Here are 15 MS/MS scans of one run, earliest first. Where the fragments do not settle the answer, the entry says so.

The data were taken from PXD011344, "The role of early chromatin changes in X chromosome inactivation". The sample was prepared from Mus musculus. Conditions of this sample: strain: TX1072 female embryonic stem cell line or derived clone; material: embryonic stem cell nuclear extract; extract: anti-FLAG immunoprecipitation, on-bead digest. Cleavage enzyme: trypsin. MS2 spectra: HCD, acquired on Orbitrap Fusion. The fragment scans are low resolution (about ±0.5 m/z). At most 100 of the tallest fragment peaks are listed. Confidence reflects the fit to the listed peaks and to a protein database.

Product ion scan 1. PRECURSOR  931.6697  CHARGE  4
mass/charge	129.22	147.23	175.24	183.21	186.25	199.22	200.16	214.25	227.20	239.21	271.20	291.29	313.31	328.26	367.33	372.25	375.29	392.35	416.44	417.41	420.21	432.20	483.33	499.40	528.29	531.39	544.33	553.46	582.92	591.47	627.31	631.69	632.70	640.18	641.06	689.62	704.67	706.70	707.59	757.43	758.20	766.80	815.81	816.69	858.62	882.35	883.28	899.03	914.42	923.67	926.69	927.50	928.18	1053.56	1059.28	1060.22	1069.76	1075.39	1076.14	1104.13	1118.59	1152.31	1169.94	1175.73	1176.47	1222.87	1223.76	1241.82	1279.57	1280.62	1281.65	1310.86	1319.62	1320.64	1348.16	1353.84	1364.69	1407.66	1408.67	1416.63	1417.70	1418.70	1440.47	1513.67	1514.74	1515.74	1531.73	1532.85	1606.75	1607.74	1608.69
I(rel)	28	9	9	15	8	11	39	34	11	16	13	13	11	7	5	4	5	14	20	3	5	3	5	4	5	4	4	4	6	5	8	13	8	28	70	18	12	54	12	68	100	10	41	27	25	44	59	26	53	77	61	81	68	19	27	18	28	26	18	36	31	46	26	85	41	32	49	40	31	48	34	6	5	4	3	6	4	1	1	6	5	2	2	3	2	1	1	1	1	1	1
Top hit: AQATESQKMENCLGDSRHEAEKPETSENTETSGK at M+1
Match confidence: strong
Annotation: 129.22 -> y1-H2O | 147.23 -> y1 | 183.21 -> b2-NH3 | 186.25 -> y2-H2O | 200.16 -> b2 | 271.20 -> b3 | 291.29 -> y3 | 372.25 -> b4 | 375.29 -> y4-NH3 | 392.35 -> y4 | 483.33 -> b5-H2O | 640.18 -> y12++ | 704.67 -> y13++ | 706.70 -> y19+++ | 815.81 -> b22+++ | 1053.56 -> y10 | 1059.28 -> y19++ | 1222.87 -> b22++ | 1279.57 -> y12 | 1407.66 -> y13 | 1408.67 -> y13 isotope | 1416.63 -> b13-H2O | 1606.75 -> b15 | 1607.74 -> y15 | 1608.69 -> y15 isotope

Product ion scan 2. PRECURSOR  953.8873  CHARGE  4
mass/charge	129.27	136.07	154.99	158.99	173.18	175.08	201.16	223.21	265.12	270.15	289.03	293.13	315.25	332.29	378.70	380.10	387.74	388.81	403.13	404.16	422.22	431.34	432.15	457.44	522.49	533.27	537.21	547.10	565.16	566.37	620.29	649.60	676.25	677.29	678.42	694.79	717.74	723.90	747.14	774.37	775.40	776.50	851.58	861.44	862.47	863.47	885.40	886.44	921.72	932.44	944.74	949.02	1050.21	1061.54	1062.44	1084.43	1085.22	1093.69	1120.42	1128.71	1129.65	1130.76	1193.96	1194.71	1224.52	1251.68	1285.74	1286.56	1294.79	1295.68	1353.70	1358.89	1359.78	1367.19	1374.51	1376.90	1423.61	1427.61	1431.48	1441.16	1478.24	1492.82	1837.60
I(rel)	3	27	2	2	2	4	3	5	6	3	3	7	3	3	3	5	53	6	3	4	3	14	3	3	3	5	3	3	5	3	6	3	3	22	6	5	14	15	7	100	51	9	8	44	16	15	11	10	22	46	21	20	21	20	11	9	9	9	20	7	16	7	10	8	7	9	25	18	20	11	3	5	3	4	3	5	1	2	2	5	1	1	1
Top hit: EYGSQEGKHEYDDSSEEQSAEDSYEASPGSETQR at M+1
Match confidence: moderate
Next best: EYGSQEGKHEYDDSSEEQ[+0.9840]SAEDSYEASPGSETQR (very weak)
Annotation, taking the likeliest candidate: 136.07 -> immonium Y | 175.08 -> y1 | 265.12 -> a2 | 293.13 -> b2 | 387.74 -> y7++ | 404.16 -> y3 | 431.34 -> y8++ or b8-H2O++ | 533.27 -> y4 | 537.21 -> a5 | 565.16 -> b5 | 620.29 -> y5 | 676.25 -> b6-H2O | 677.29 -> y6 | 678.42 -> y6 isotope | 774.37 -> y7 | 775.40 -> y7 isotope | 861.44 -> y8 | 862.47 -> y8 isotope | 921.72 -> y17++ or b16++ | 932.44 -> y9 | 1050.21 -> b18++ or y19++ | 1061.54 -> y10 | 1062.44 -> y10 isotope | 1084.43 -> b19-H2O++ | 1193.96 -> b21++ | 1224.52 -> y11 | 1285.74 -> b23-H2O++ | 1294.79 -> b23++ | 1367.19 -> b24-H2O++ | 1423.61 -> b12

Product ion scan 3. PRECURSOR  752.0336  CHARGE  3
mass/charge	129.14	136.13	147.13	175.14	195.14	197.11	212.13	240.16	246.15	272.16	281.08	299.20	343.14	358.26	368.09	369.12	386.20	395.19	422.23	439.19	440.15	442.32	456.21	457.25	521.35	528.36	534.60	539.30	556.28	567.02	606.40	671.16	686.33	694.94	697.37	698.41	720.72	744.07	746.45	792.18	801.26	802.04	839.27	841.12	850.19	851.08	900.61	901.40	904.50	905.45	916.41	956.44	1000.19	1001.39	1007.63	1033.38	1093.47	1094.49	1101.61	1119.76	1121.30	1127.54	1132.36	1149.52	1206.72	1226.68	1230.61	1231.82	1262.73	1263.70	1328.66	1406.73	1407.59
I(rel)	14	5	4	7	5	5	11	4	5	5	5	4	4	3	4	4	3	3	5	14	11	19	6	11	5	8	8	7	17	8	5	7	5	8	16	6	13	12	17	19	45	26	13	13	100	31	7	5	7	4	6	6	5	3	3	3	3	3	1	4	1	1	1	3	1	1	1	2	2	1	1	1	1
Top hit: NPSSAVPPPAGSVKTS[+79.9663]PGSPSPR
Match confidence: strong
Next best: NPSSAVPPPAGSVKT[+79.9663]SPGSPSPR (very weak)
The site of the modification is ambiguous.
Annotation, taking the likeliest candidate: 175.14 -> y1 | 195.14 -> b2-NH3 | 212.13 -> b2 | 272.16 -> y2 | 281.08 -> b3-H2O | 299.20 -> b3 | 368.09 -> b4-H2O | 369.12 -> b4-NH3 | 386.20 -> b4 | 439.19 -> b5-H2O or y4-NH3 | 456.21 -> y4 | 457.25 -> b5 | 539.30 -> b6-NH3 | 556.28 -> b6 | 697.37 -> y7 | 698.41 -> y7 isotope | 744.07 -> y15-H2O++ | 746.45 -> precursor-H2O+++ | 801.26 -> y16++ | 841.12 -> y17-H2O++ | 850.19 -> y17++ | 1093.47 -> y10 | 1094.49 -> y11-H3PO4 | 1406.73 -> y15-H3PO4

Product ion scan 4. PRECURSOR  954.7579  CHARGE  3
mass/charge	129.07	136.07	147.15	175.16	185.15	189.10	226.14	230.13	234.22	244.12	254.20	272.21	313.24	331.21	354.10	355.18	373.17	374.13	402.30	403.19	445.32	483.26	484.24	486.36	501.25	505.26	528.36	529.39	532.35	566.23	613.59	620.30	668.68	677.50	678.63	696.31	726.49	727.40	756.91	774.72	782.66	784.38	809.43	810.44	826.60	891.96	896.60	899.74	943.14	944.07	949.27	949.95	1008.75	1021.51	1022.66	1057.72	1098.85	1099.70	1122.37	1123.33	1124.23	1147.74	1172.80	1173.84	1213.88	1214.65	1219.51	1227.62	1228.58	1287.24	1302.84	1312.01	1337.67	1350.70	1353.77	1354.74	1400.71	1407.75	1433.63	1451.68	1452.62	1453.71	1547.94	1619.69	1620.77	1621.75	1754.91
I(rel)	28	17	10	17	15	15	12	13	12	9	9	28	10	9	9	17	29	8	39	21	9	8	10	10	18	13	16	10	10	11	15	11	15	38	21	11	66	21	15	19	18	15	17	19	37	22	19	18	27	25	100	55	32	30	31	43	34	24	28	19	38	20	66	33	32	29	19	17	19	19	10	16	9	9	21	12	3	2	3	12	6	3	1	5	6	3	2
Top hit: STTTQTEADESFLPQGAQSKEGS[+79.9663]PASK
Match confidence: strong
Next best: STTTQTEADESFLPQGAQS[+79.9663]KEGSPASK (very weak)
The site of the modification is ambiguous.
Annotation, taking the likeliest candidate: 129.07 -> y1-H2O | 147.15 -> y1 | 189.10 -> b2 | 234.22 -> y2 | 272.21 -> b3-H2O | 373.17 -> b4-H2O | 374.13 -> b4-H2O isotope | 402.30 -> y4 | 501.25 -> b5-H2O | 528.36 -> y6-H3PO4 | 620.30 -> b6 | 677.50 -> y14-H3PO4++ or y13++ | 726.49 -> y14++ | 899.74 -> y17++ | 1008.75 -> y20-H3PO4++ | 1057.72 -> y20++ | 1122.37 -> y21++ | 1147.74 -> b22++ | 1172.80 -> y22++ | 1227.62 -> y23-H2O++ | 1287.24 -> y24++ | 1337.67 -> y25++ | 1353.77 -> y14-H3PO4 | 1433.63 -> y14-H2O | 1451.68 -> y14 | 1452.62 -> y14 isotope | 1619.69 -> b15-NH3

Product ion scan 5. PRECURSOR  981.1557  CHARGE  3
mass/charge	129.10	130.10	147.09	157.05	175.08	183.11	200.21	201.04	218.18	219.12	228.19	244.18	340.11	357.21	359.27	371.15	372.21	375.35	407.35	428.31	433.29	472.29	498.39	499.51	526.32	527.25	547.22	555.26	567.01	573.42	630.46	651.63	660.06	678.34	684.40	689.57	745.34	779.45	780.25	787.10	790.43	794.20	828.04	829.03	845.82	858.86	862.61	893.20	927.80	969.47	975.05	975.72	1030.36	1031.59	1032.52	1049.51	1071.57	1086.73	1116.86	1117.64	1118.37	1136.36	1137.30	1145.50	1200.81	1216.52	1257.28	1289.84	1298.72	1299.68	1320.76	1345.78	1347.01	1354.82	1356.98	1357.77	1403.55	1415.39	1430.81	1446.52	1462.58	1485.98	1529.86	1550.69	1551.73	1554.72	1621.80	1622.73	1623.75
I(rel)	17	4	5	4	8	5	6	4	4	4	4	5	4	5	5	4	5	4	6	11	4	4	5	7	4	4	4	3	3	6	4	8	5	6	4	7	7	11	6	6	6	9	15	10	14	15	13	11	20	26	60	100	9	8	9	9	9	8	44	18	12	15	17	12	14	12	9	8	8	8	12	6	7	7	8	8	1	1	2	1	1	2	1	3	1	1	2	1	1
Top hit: QVEALKMENSNLRQELEDNSNHLTK at M+1
Match confidence: strong
Annotation: 129.10 -> y1-H2O | 147.09 -> y1 | 200.21 -> a2 | 228.19 -> b2 | 340.11 -> b3-NH3 | 357.21 -> b3 | 407.35 -> y7++ | 428.31 -> b4 | 498.39 -> y4 | 975.05 -> precursor-H2O+++ | 1136.36 -> y19++ | 1200.81 -> y20++ | 1216.52 -> a11 | 1257.28 -> y21++ | 1356.98 -> y23++

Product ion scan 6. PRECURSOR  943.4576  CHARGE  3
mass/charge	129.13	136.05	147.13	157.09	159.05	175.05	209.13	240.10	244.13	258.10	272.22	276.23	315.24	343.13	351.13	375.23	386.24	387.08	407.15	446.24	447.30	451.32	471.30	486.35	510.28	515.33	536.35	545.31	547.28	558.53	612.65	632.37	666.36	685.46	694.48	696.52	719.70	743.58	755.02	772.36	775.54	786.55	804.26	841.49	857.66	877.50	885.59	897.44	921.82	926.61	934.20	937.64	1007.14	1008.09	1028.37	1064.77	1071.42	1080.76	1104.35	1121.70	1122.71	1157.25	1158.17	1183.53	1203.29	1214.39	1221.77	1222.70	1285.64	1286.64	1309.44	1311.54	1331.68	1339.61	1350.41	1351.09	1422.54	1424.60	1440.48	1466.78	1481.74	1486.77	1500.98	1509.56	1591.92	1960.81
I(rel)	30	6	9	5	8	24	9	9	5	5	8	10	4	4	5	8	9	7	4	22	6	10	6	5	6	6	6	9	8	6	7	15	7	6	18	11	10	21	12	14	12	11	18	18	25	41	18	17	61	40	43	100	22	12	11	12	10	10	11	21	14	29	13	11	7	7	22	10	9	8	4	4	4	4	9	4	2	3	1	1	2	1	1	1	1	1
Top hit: KEKEANDENYGPGPSLRPPNVACWR at M+1
Match confidence: strong
Next best: KEKEAN[+0.9840]DENYGPGPSLRPPNVACWR (very weak)
A deamidated peptide is hard to tell from a heavier isotope of the unmodified one.
Annotation, taking the likeliest candidate: 136.05 -> immonium Y | 157.09 -> y1-H2O | 159.05 -> immonium W | 175.05 -> y1 | 240.10 -> b2-H2O | 258.10 -> b2 | 343.13 -> y2-H2O | 386.24 -> b3 | 446.24 -> y3-H2O | 447.30 -> y3-H2O isotope | 515.33 -> b4 | 536.35 -> y15+++ | 775.54 -> y14++ | 804.26 -> y15++ | 857.66 -> y23+++ | 885.59 -> y16++ | 926.61 -> b8-H2O | 1007.14 -> y18++ | 1064.77 -> y19++ | 1121.70 -> y20++ | 1157.25 -> y21++ | 1221.77 -> y22++ | 1285.64 -> y23++ | 1350.41 -> y24++

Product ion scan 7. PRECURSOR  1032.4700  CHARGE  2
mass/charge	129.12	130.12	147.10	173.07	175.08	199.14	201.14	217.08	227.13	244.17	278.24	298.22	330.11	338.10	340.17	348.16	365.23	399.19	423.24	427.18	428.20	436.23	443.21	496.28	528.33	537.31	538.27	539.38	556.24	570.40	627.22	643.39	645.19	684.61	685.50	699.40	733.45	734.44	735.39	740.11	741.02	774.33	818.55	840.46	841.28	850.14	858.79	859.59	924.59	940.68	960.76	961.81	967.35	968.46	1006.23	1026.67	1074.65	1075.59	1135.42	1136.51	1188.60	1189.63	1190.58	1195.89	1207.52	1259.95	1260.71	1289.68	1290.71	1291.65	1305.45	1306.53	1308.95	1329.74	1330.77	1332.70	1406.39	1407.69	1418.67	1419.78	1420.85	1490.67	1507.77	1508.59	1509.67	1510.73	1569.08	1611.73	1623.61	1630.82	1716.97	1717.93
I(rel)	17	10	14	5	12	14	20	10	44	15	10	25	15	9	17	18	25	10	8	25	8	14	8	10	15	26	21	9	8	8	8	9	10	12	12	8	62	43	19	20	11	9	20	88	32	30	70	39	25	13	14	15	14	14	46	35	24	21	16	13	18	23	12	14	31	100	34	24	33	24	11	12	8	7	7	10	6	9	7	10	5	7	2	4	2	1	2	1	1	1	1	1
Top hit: MSEPEAETN[+0.9840]GGNLPVTASMK
Match confidence: moderate
Next best: MSEPEAETNGGN[+0.9840]LPVTASMK (very weak)
The site of the modification is ambiguous.
Annotation, taking the likeliest candidate: 129.12 -> y1-H2O | 147.10 -> y1 | 201.14 -> b2-H2O | 278.24 -> y2 | 330.11 -> b3-H2O | 348.16 -> b3 | 365.23 -> y3 | 427.18 -> b4-H2O | 436.23 -> y4 | 537.31 -> y5 | 556.24 -> b5-H2O | 627.22 -> b6-H2O | 645.19 -> b6 | 733.45 -> y7 | 774.33 -> b7 | 850.14 -> y17-H2O++ | 858.79 -> y17++ | 1074.65 -> y11 | 1189.63 -> y12 | 1190.58 -> y12 isotope | 1290.71 -> y13 | 1291.65 -> y13 isotope | 1419.78 -> y14 | 1420.85 -> y14 isotope | 1490.67 -> y15 | 1611.73 -> b16-NH3

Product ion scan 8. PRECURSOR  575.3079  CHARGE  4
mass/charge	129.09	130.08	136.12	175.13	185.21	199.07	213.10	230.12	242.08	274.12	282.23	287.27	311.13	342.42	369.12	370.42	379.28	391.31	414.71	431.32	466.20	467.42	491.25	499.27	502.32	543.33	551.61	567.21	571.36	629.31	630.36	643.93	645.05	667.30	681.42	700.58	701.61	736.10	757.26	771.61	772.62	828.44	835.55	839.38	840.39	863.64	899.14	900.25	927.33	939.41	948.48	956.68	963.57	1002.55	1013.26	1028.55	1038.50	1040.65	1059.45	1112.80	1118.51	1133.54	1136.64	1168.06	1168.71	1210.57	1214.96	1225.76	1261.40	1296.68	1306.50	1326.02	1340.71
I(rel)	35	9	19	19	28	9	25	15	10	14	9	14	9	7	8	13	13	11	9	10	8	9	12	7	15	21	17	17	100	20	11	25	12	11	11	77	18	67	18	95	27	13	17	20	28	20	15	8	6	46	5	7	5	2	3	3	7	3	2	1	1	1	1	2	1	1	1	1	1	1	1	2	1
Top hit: N[+0.9840]SAVTEWVLQELVAKLEDPR
Match confidence: weak
Next best: NSAVTEWVLQELVAKLEDPR at M+1 (very weak)
Annotation, taking the likeliest candidate: 175.13 -> y1 | 274.12 -> b3 | 369.12 -> y3-H2O | 379.28 -> y6++ | 414.71 -> y7++ | 499.27 -> y4-NH3 | 629.31 -> y5 | 736.10 -> b13++ | 757.26 -> y6 | 771.61 -> b14++ | 828.44 -> y7 | 835.55 -> b15++ | 927.33 -> y8 | 956.68 -> b17++ | 963.57 -> y16++ | 1013.26 -> y17++ | 1040.65 -> y9

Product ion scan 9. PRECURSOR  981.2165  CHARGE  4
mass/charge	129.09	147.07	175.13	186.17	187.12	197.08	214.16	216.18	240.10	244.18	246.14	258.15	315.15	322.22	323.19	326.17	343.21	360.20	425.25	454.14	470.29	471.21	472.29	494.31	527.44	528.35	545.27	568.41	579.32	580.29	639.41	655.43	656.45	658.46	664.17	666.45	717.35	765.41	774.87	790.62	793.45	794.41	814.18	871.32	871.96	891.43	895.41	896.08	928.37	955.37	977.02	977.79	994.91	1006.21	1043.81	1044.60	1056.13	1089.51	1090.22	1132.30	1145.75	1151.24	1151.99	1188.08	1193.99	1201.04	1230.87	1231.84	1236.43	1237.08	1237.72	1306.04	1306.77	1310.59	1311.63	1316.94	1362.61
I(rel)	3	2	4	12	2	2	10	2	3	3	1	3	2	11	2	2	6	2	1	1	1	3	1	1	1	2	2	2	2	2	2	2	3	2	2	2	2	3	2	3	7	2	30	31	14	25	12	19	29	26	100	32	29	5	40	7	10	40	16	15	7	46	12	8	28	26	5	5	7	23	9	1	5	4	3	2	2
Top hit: NVEQGQHFLAADGDATRPNSSWTFTQRPTEQEFR at M+1
Match confidence: strong
Annotation: 175.13 -> y1 | 186.17 -> a2 | 214.16 -> b2 | 322.22 -> y2 | 343.21 -> b3 | 471.21 -> b4 | 472.29 -> b4 isotope | 765.41 -> a7 | 793.45 -> b7 | 794.41 -> b7 isotope | 814.18 -> y20+++ | 871.32 -> y22+++ | 994.91 -> y26+++ | 1043.81 -> y27+++ | 1056.13 -> y17++ | 1089.51 -> y28+++ or b21-H2O++ | 1132.30 -> y29+++ | 1151.24 -> y30+++ | 1193.99 -> y31+++ | 1237.08 -> y32+++ | 1310.59 -> b12 | 1311.63 -> b12 isotope

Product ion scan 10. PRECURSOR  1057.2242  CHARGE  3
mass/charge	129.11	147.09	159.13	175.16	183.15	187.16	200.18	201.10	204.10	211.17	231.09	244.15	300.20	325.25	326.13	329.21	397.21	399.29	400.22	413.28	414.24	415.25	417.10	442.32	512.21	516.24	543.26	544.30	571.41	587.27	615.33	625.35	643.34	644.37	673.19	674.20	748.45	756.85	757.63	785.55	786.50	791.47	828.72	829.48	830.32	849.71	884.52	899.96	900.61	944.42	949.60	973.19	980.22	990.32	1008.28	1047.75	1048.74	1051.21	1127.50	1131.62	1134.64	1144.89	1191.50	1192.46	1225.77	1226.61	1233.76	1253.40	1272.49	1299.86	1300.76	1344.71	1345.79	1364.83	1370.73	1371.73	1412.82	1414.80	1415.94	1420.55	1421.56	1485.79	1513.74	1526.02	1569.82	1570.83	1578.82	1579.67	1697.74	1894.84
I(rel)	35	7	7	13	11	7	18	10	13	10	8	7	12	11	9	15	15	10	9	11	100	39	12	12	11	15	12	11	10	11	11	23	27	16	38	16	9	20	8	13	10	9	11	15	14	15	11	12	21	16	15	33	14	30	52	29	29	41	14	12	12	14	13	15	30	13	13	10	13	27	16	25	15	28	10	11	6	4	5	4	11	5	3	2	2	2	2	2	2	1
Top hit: AKEIESEEQNLVTKGPAPLGTFQVTTPQR at M+1
Match confidence: strong
Annotation: 175.16 -> y1 | 183.15 -> b2-NH3 | 200.18 -> b2 | 329.21 -> b3 | 414.24 -> a4 | 442.32 -> b4 | 571.41 -> b5 | 673.19 -> y12++ or b19-H2O+++ | 756.85 -> y14++ | 785.55 -> y15++ | 791.47 -> b14-H2O++ | 829.48 -> y7 | 849.71 -> y16++ | 899.96 -> y17++ | 949.60 -> y18++ | 1051.21 -> precursor-H2O+++ | 1127.50 -> y21++ | 1134.64 -> y10 | 1191.50 -> y22++ | 1225.77 -> b23-H2O++ | 1299.86 -> y24++ | 1344.71 -> y12 | 1345.79 -> y12 isotope | 1370.73 -> b12 | 1371.73 -> b12 isotope | 1415.94 -> y13 | 1420.55 -> y26++ | 1569.82 -> y15 | 1697.74 -> y16

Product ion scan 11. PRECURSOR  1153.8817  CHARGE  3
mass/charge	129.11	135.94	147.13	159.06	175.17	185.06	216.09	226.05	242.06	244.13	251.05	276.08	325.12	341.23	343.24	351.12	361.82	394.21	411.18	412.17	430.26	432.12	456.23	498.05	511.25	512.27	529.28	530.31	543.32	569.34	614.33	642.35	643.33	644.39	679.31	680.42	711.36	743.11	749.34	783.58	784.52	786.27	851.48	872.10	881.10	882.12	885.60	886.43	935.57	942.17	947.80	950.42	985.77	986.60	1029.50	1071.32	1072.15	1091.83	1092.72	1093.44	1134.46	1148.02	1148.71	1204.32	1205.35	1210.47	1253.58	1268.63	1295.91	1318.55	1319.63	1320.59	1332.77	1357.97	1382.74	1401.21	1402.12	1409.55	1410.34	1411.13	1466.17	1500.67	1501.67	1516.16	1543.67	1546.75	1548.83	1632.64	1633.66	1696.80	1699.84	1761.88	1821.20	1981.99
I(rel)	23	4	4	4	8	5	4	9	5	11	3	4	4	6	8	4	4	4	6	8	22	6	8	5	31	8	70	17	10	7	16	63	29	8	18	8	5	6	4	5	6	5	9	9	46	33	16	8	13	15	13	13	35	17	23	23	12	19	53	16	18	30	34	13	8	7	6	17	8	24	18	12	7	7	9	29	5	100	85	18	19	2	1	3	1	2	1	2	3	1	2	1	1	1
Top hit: ADDKVLPGQQYVYVLHANEPSPGEGDSNCVTR at M+1
Match confidence: very weak
Next best: ADDKVLPGQQ[+0.9840]YVYVLHANEPSPGEGDSNCVTR (very weak); ADDKVLPGQQYVYVLHAN[+0.9840]EPSPGEGDSNCVTR (very weak); ADDKVLPGQ[+0.9840]QYVYVLHANEPSPGEGDSNCVTR (very weak)
Annotation, taking the likeliest candidate: 135.94 -> immonium Y | 159.06 -> a2 | 175.17 -> y1 | 216.09 -> b4++ | 276.08 -> y2 | 412.17 -> b4-H2O | 430.26 -> b4 | 511.25 -> b5-H2O | 529.28 -> b5 | 530.31 -> b5 isotope | 614.33 -> a6 | 642.35 -> b6 | 643.33 -> b6 isotope | 679.31 -> y6 | 680.42 -> y6 isotope | 711.36 -> a7 | 851.48 -> y8 | 885.60 -> y17++ | 942.17 -> y18++ | 1071.32 -> b19++ | 1091.83 -> y30+++ | 1134.46 -> y11 | 1204.32 -> y22++ | 1295.91 -> b24-H2O++ | 1318.55 -> y13 | 1319.63 -> y13 isotope | 1409.55 -> y26++ | 1466.17 -> y27++ | 1632.64 -> y16 | 1633.66 -> b31-H2O++ | 1981.99 -> y19

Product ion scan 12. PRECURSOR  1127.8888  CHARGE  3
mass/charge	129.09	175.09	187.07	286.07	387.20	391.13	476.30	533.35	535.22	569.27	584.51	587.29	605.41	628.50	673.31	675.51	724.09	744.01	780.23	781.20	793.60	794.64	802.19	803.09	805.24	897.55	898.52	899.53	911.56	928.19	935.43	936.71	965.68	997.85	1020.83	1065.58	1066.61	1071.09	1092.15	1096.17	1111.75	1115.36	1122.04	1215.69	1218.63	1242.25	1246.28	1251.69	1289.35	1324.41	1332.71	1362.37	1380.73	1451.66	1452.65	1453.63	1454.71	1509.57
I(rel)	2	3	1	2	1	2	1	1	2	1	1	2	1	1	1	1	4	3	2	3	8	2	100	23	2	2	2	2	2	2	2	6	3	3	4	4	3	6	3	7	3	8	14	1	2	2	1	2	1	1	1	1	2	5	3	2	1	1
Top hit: SSSEITLSECDVEEPGDPRGTRHPGVLPLFR at M+1
Match confidence: weak
Annotation: 744.01 -> y20+++ | 802.19 -> y14++ | 898.52 -> y8 | 899.53 -> y8 isotope | 936.71 -> y17++ | 997.85 -> y27+++ | 1065.58 -> y19++ | 1115.36 -> y20++

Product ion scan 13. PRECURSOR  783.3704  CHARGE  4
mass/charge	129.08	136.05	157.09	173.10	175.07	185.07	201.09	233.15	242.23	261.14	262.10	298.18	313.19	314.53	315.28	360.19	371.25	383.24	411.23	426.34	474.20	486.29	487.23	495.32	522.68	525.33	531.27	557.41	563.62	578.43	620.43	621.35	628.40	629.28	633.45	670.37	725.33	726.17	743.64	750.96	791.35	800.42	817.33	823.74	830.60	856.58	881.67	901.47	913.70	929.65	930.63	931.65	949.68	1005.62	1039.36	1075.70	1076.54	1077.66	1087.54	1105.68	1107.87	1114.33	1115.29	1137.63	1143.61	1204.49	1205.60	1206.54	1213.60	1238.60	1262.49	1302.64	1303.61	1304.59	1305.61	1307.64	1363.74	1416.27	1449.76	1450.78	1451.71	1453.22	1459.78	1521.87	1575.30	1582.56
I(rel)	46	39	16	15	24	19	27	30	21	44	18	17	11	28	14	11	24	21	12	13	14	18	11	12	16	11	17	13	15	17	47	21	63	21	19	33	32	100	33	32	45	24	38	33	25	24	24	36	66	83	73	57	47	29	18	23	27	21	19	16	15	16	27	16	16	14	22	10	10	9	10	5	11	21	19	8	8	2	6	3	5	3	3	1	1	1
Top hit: ALGALVDSCAPGLCPDWDSWDASKPVNNAR at M+2
Match confidence: very strong
Annotation: 157.09 -> a2 or y1-H2O | 175.07 -> y1 | 185.07 -> b2 | 242.23 -> b3 | 313.19 -> b4 | 360.19 -> y3 | 426.34 -> b5 | 474.20 -> y4 | 525.33 -> b6 | 620.43 -> y16+++ | 670.37 -> y6 | 743.64 -> y20+++ | 823.74 -> y14++ | 830.60 -> b9 or y23+++ | 901.47 -> b10 | 929.65 -> y16++ | 1105.68 -> y20-H2O++ | 1302.64 -> y24++ | 1459.78 -> y13

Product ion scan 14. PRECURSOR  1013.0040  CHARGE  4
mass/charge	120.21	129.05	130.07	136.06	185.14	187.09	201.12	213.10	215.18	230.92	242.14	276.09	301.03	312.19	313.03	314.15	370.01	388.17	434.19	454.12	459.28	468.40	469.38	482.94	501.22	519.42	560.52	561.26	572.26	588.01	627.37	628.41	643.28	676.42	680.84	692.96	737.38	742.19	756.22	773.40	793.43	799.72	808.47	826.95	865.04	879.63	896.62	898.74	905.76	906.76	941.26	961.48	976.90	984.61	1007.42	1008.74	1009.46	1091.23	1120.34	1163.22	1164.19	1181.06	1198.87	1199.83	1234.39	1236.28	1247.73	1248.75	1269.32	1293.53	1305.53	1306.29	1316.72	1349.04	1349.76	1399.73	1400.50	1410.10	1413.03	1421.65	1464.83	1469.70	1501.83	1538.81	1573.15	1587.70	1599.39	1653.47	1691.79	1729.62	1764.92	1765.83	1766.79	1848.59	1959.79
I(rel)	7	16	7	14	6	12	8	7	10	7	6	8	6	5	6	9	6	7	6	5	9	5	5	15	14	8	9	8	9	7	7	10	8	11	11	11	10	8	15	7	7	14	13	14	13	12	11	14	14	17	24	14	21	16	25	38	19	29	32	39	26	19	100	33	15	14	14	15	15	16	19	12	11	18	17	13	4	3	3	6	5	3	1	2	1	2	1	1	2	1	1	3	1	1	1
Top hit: TIDCKDAIFIMTSNVASDEIAQHALQLRQEALEMSR at M+1
Match confidence: moderate
Next best: TIDCKDAIFIMTSNVASDEIAQ[+0.9840]HALQLRQEALEMSR (very weak); TIDCKDAIFIMTSN[+0.9840]VASDEIAQHALQLRQEALEMSR (very weak)
A deamidated peptide is hard to tell from a heavier isotope of the unmodified one.
Annotation, taking the likeliest candidate: 120.21 -> immonium F | 187.09 -> a2 | 215.18 -> b2 | 312.19 -> b3-H2O | 560.52 -> y9++ | 561.26 -> b5 | 676.42 -> b6 | 680.84 -> y11++ | 737.38 -> y12++ | 799.72 -> y21+++ | 826.95 -> b15++ | 905.76 -> y15++ or b17++ | 941.26 -> y16++ | 976.90 -> y26+++ | 1007.42 -> b9 | 1163.22 -> y20++ | 1198.87 -> y21++ | 1305.53 -> y23++ | 1316.72 -> y35+++ | 1349.04 -> y24++ | 1421.65 -> b13-H2O | 1464.83 -> y26++

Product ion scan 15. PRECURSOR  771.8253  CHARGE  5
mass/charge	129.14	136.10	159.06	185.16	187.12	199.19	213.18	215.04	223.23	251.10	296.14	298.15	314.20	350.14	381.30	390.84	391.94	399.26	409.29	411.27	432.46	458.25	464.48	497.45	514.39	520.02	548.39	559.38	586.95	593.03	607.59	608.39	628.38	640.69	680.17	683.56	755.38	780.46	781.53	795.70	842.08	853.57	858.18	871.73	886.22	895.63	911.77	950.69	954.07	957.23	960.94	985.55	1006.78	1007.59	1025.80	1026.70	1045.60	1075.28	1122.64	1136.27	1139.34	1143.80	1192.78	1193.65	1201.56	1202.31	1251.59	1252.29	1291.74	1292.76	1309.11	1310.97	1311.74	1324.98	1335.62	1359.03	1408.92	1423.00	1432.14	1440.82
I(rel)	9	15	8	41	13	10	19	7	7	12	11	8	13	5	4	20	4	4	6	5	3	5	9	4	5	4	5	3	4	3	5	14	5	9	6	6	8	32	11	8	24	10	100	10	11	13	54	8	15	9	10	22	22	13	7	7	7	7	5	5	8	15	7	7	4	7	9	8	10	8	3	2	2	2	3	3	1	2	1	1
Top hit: LVTLPEAIHFLTEIQVLDVRENPSLVM[+15.9949]PPKPADR at M+1
Match confidence: strong
Annotation: 185.16 -> a2 | 213.18 -> b2 | 296.14 -> b3-H2O | 314.20 -> b3 | 390.84 -> y7++ | 409.29 -> b4-H2O | 458.25 -> y4 | 464.48 -> y8++ | 683.56 -> y6 | 780.46 -> y7 | 781.53 -> y7 isotope | 853.57 -> b15++ | 911.77 -> y16++ or y24+++ | 950.69 -> b17-H2O++ | 1006.78 -> y26+++ | 1026.70 -> y9 | 1075.28 -> y19++ | 1122.64 -> y10-NH3 | 1139.34 -> y20++ | 1310.97 -> y23++ | 1335.62 -> b12